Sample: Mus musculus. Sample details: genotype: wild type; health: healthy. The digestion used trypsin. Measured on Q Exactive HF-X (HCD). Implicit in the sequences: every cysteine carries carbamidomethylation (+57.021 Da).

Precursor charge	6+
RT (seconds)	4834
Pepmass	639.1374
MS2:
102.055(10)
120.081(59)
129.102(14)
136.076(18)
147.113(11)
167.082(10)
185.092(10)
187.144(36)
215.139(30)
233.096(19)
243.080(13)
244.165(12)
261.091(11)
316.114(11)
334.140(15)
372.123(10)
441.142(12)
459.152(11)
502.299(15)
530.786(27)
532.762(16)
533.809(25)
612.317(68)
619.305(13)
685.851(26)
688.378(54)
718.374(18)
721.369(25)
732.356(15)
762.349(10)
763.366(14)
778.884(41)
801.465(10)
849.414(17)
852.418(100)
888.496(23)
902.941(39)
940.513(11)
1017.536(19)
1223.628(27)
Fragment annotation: 762.349 [y6], 102.055 [a1], 120.081 [F immonium], 136.076 [Y immonium]
Top candidate: EGLKHVTEDCVFIYCQVGDKPYWKDPNNDFR
Match confidence: about even, 60%
Close rivals: anything else (about even, 40%)
Precursor neutral mass: 3828.781 Da